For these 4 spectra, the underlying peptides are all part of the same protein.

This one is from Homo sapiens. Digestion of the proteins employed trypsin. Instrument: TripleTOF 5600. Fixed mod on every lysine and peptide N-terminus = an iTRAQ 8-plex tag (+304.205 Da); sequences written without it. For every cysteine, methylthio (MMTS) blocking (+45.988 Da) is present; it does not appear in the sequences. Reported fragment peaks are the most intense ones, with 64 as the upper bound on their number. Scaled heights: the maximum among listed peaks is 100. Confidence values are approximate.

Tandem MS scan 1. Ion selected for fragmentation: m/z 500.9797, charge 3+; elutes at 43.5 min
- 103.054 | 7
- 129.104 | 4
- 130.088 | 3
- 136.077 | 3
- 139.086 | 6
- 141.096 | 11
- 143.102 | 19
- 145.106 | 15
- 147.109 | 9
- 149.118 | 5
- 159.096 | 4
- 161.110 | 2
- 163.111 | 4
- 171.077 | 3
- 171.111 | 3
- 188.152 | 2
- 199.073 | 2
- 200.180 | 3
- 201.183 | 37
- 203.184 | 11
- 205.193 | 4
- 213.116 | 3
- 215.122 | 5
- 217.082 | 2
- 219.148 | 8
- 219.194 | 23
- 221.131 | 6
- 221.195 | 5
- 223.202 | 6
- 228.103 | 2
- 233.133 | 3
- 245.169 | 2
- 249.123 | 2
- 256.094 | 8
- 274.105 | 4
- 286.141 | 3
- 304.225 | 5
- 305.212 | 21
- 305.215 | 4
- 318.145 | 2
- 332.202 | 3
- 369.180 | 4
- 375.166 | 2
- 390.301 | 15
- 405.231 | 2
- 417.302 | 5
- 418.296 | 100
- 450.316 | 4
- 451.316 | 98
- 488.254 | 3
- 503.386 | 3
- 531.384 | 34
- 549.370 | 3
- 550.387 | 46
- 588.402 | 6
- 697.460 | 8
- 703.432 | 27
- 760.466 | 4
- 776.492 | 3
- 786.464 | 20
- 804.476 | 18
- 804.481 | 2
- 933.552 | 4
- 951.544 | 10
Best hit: IIGDTFVK (0.99)
What each peak is:
- 103.054 | 7 none
- 129.104 | 4 none
- 130.088 | 3 none
- 136.077 | 3 none
- 139.086 | 6 none
- 141.096 | 11 none
- 143.102 | 19 none
- 145.106 | 15 none
- 147.109 | 9 none
- 149.118 | 5 none
- 159.096 | 4 none
- 161.110 | 2 none
- 163.111 | 4 none
- 171.077 | 3 none
- 171.111 | 3 int(IG)
- 188.152 | 2 none
- 199.073 | 2 int(DT-18)
- 200.180 | 3 none
- 201.183 | 37 none
- 203.184 | 11 none
- 205.193 | 4 none
- 213.116 | 3 none
- 215.122 | 5 none
- 217.082 | 2 int(DT)
- 219.148 | 8 none
- 219.194 | 23 none
- 221.131 | 6 none
- 221.195 | 5 none
- 223.202 | 6 none
- 228.103 | 2 none
- 233.133 | 3 none
- 245.169 | 2 none
- 249.123 | 2 int(TF)
- 256.094 | 8 int(GDT-18)
- 274.105 | 4 int(GDT)
- 286.141 | 3 int(IGD)
- 304.225 | 5 none
- 305.212 | 21 tag ion
- 305.215 | 4 none
- 318.145 | 2 none
- 332.202 | 3 none
- 369.180 | 4 none
- 375.166 | 2 none
- 390.301 | 15 a1
- 405.231 | 2 none
- 417.302 | 5 none
- 418.296 | 100 b1
- 450.316 | 4 none
- 451.316 | 98 y1
- 488.254 | 3 none
- 503.386 | 3 a2
- 531.384 | 34 b2
- 549.370 | 3 none
- 550.387 | 46 y2
- 588.402 | 6 b3
- 697.460 | 8 y3
- 703.432 | 27 b4
- 760.466 | 4 none
- 776.492 | 3 none
- 786.464 | 20 b5-18
- 804.476 | 18 b5
- 804.481 | 2 none
- 933.552 | 4 none
- 951.544 | 10 b6

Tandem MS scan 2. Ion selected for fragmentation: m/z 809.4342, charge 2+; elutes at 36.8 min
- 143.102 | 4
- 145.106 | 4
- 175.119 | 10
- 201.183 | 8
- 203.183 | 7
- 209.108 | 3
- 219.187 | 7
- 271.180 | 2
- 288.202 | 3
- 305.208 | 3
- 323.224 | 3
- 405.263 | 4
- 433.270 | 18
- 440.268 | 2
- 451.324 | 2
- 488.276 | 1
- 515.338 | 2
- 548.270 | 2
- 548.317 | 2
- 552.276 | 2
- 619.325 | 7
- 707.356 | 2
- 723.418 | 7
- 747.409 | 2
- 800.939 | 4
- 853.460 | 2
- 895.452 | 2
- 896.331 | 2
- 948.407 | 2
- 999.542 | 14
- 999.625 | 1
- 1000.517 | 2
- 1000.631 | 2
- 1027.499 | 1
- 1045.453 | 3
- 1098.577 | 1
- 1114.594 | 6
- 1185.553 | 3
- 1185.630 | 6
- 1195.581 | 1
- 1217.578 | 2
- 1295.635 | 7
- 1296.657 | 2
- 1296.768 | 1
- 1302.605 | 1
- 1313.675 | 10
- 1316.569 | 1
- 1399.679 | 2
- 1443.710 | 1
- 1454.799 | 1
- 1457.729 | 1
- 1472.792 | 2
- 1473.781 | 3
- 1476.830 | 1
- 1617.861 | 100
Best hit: QADFEAHNILR (0.99)
What each peak is:
- 143.102 | 4 none
- 145.106 | 4 none
- 175.119 | 10 y1
- 201.183 | 8 none
- 203.183 | 7 none
- 209.108 | 3 none
- 219.187 | 7 none
- 271.180 | 2 y2-17
- 288.202 | 3 y2
- 305.208 | 3 none
- 323.224 | 3 none
- 405.263 | 4 none
- 433.270 | 18 b1
- 440.268 | 2 none
- 451.324 | 2 none
- 488.276 | 1 none
- 515.338 | 2 y4
- 548.270 | 2 none
- 548.317 | 2 none
- 552.276 | 2 b7^2
- 619.325 | 7 b3
- 707.356 | 2 none
- 723.418 | 7 y6
- 747.409 | 2 none
- 800.939 | 4 none
- 853.460 | 2 none
- 895.452 | 2 b5
- 896.331 | 2 none
- 948.407 | 2 none
- 999.542 | 14 y8
- 999.625 | 1 none
- 1000.517 | 2 none
- 1000.631 | 2 none
- 1027.499 | 1 none
- 1045.453 | 3 none
- 1098.577 | 1 none
- 1114.594 | 6 none
- 1185.553 | 3 none
- 1185.630 | 6 none
- 1195.581 | 1 none
- 1217.578 | 2 b8
- 1295.635 | 7 none
- 1296.657 | 2 none
- 1296.768 | 1 none
- 1302.605 | 1 none
- 1313.675 | 10 none
- 1316.569 | 1 none
- 1399.679 | 2 none
- 1443.710 | 1 none
- 1454.799 | 1 none
- 1457.729 | 1 none
- 1472.792 | 2 none
- 1473.781 | 3 none
- 1476.830 | 1 none
- 1617.861 | 100 precursor

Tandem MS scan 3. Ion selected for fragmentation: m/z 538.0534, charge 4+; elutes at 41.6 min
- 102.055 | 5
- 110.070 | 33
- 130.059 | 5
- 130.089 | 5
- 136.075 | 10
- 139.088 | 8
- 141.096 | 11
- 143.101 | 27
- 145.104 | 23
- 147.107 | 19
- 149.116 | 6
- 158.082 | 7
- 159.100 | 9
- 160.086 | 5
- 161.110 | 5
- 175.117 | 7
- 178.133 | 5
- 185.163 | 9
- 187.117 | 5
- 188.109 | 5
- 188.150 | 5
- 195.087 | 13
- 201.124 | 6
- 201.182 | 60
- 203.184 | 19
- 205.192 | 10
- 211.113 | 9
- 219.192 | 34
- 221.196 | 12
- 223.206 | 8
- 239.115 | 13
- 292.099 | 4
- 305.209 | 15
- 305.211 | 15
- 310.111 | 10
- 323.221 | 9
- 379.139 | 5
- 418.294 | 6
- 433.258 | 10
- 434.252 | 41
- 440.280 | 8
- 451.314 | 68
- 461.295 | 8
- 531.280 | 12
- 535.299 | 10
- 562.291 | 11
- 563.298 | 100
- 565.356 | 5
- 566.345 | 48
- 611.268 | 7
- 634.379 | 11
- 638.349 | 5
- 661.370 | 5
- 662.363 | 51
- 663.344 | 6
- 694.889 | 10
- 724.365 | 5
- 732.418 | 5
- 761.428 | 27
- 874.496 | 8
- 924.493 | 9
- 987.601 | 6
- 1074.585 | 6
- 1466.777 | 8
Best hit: EEVVLLTHGDSVDK (0.99)
What each peak is:
- 102.055 | 5 Imm-E
- 110.070 | 33 Imm-H
- 130.059 | 5 none
- 130.089 | 5 none
- 136.075 | 10 none
- 139.088 | 8 none
- 141.096 | 11 none
- 143.101 | 27 none
- 145.104 | 23 none
- 147.107 | 19 none
- 149.116 | 6 none
- 158.082 | 7 none
- 159.100 | 9 none
- 160.086 | 5 none
- 161.110 | 5 none
- 175.117 | 7 none
- 178.133 | 5 none
- 185.163 | 9 none
- 187.117 | 5 none
- 188.109 | 5 none
- 188.150 | 5 none
- 195.087 | 13 int(HG)
- 201.124 | 6 none
- 201.182 | 60 none
- 203.184 | 19 none
- 205.192 | 10 none
- 211.113 | 9 none
- 219.192 | 34 none
- 221.196 | 12 none
- 223.206 | 8 none
- 239.115 | 13 int(TH)
- 292.099 | 4 none
- 305.209 | 15 none
- 305.211 | 15 tag ion
- 310.111 | 10 int(HGD)
- 323.221 | 9 none
- 379.139 | 5 none
- 418.294 | 6 none
- 433.258 | 10 none
- 434.252 | 41 b1
- 440.280 | 8 none
- 451.314 | 68 y1
- 461.295 | 8 none
- 531.280 | 12 y7^2
- 535.299 | 10 a2
- 562.291 | 11 none
- 563.298 | 100 b2
- 565.356 | 5 none
- 566.345 | 48 y2
- 611.268 | 7 none
- 634.379 | 11 a3
- 638.349 | 5 y9^2
- 661.370 | 5 none
- 662.363 | 51 b3
- 663.344 | 6 none
- 694.889 | 10 y10^2
- 724.365 | 5 none
- 732.418 | 5 none
- 761.428 | 27 b4
- 874.496 | 8 none
- 924.493 | 9 y6
- 987.601 | 6 b6
- 1074.585 | 6 none
- 1466.777 | 8 b11-18

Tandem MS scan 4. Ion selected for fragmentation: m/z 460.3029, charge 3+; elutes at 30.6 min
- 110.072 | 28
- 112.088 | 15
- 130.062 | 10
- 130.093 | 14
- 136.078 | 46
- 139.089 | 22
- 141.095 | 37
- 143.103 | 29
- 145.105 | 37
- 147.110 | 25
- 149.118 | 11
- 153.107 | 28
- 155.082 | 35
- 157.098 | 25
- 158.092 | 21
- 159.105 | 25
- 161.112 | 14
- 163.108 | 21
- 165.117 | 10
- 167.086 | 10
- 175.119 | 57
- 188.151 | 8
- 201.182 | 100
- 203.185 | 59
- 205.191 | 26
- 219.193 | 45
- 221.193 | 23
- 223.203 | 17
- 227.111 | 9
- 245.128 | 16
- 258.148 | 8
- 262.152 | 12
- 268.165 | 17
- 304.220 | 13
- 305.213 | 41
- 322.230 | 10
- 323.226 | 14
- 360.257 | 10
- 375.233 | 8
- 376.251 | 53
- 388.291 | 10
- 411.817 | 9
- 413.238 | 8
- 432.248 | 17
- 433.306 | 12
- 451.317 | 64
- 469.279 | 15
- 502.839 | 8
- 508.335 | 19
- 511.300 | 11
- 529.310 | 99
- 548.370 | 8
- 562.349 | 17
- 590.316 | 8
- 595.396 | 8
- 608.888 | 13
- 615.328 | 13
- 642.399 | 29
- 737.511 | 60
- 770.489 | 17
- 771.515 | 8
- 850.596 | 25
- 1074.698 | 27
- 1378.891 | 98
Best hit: KIPGISR (0.99)
What each peak is:
- 110.072 | 28 none
- 112.088 | 15 Imm-R-17
- 130.062 | 10 none
- 130.093 | 14 none
- 136.078 | 46 none
- 139.089 | 22 none
- 141.095 | 37 none
- 143.103 | 29 none
- 145.105 | 37 none
- 147.110 | 25 none
- 149.118 | 11 none
- 153.107 | 28 none
- 155.082 | 35 none
- 157.098 | 25 none
- 158.092 | 21 y1-17
- 159.105 | 25 none
- 161.112 | 14 none
- 163.108 | 21 none
- 165.117 | 10 none
- 167.086 | 10 none
- 175.119 | 57 y1
- 188.151 | 8 none
- 201.182 | 100 none
- 203.185 | 59 none
- 205.191 | 26 none
- 219.193 | 45 none
- 221.193 | 23 none
- 223.203 | 17 none
- 227.111 | 9 none
- 245.128 | 16 y2-17
- 258.148 | 8 none
- 262.152 | 12 y2
- 268.165 | 17 int(IPG)
- 304.220 | 13 none
- 305.213 | 41 tag ion
- 322.230 | 10 none
- 323.226 | 14 none
- 360.257 | 10 none
- 375.233 | 8 y3
- 376.251 | 53 none
- 388.291 | 10 none
- 411.817 | 9 none
- 413.238 | 8 none
- 432.248 | 17 y4
- 433.306 | 12 none
- 451.317 | 64 none
- 469.279 | 15 none
- 502.839 | 8 b4^2
- 508.335 | 19 none
- 511.300 | 11 y5-18
- 529.310 | 99 y5
- 548.370 | 8 none
- 562.349 | 17 none
- 590.316 | 8 none
- 595.396 | 8 none
- 608.888 | 13 none
- 615.328 | 13 none
- 642.399 | 29 y6
- 737.511 | 60 b1
- 770.489 | 17 none
- 771.515 | 8 none
- 850.596 | 25 b2
- 1074.698 | 27 none
- 1378.891 | 98 precursor

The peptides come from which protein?
GMP synthase [glutamine-hydrolyzing] (GMPS, P49915).

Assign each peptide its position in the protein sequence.
EEVVLLTHGDSVDK (146-159), IIGDTFVK (339-346), QADFEAHNILR (590-600), KIPGISR (671-677).

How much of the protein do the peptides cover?
The peptides cover 40 of the 693 residues, i.e. 6%.